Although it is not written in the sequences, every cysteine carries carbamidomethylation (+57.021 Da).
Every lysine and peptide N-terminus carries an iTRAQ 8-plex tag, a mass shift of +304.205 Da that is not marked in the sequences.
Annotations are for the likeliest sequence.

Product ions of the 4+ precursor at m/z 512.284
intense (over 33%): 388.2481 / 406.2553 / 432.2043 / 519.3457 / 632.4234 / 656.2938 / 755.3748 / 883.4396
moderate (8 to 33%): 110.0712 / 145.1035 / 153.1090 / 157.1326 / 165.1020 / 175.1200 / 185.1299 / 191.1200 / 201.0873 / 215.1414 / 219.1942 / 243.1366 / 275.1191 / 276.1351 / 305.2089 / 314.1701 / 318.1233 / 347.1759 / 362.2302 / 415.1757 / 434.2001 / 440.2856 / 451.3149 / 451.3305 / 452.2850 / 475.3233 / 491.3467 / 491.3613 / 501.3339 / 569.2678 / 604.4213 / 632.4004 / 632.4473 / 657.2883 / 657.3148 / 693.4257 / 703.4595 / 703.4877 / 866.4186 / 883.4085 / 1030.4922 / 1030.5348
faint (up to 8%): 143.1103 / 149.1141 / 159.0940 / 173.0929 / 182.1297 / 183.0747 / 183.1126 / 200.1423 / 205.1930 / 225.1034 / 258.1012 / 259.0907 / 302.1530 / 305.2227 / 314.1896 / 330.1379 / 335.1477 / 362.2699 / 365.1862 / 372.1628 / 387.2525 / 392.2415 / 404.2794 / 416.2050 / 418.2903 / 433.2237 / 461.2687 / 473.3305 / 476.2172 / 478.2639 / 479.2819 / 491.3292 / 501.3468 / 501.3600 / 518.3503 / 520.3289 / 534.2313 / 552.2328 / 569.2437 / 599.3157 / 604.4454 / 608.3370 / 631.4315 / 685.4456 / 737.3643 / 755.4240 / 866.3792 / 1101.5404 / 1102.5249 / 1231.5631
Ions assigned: y1 = 175.1200, y2 = 335.1477, y3 = 432.2043, y4 = 569.2678, y5 = 656.2938, y6 = 755.3748, y7 = 883.4085, y8 = 1030.4922, y9 = 1101.5404, b1 = 406.2553, b2 = 519.3457, b3 = 632.4234, b4 = 703.4595, y2-NH3 = 318.1233, y3-NH3 = 415.1757, y4-NH3 = 552.2328, y6-H2O = 737.3643, y7-NH3 = 866.3792, b2-H2O = 501.3339, b4-H2O = 685.4456, a2 = 491.3467, a3 = 604.4454, int(LA-CO) = 157.1326, int(EA-CO) = 173.0929, int(LA) = 185.1299, int(EA) = 201.0873, int(LE-CO) = 215.1414, int(LE) = 243.1366, int(FQ) = 276.1351, int(ALE) = 314.1701, int(EAFQ) = 476.2172, H immonium = 110.0712
Peptide call: TLLALEAFQVSHPCR, probability 0.99
Mods: only the fixed ones
Calculated monoisotopic mass: 2045.1035 Da
Share of listed intensity explained: 54%
Backbone bonds with an ion: 13 of 14
Taxon: Felis catus
Stretches of unproven order: L5-E6

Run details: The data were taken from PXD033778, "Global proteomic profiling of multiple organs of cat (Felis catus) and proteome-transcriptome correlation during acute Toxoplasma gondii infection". Source organism: Felis catus. The proteins were cleaved with trypsin. Acquired on TripleTOF 5600.